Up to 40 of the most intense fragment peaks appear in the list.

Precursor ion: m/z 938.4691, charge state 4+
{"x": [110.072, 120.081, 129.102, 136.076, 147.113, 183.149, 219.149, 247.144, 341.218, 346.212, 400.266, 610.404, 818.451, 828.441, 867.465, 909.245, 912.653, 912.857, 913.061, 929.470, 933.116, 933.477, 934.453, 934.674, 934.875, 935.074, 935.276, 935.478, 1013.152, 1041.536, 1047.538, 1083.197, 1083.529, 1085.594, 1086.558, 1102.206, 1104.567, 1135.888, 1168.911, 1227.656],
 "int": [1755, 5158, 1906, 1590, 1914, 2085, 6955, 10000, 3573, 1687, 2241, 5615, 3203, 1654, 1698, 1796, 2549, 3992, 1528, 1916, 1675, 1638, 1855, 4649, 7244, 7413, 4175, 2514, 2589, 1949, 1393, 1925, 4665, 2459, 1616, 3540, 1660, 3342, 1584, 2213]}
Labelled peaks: y1 (147.113); y3 (400.266); y5 (610.404); y9 (1041.536); y28 3+ (1013.152); y30 3+ (1083.197); y31 3+ (1102.206); y32 3+ (1135.888); y33 3+ (1168.911); b2 (247.144); b3 (346.212); y1-H2O (129.102); a2 (219.149); imm. F (120.081); y30 3+ 13C (1083.529)
Peptide: VFVTGPLPAEGRAALAQAADCEVEQWNSDDPIPRK (fairly high, 90%)
Modified residues: none
Formula: C164H256N46O53S
Calculated monoisotopic mass: 3749.8472 Da
Precursor error: +0.0 ppm
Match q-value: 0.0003
Species: Mus musculus
Residues whose order the peaks leave open: V1-F2, P6-L7, P8-W26, N27-D30, P31-I32, P33-R34

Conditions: Species of origin: Mus musculus. Experimental condition: strain: C57BL/10J; extract: SDS lysate, MED FASP LysC and trypsin digest. The peptides come from proteins digested with trypsin. Spectra from Q Exactive HF, fragmentation method HCD.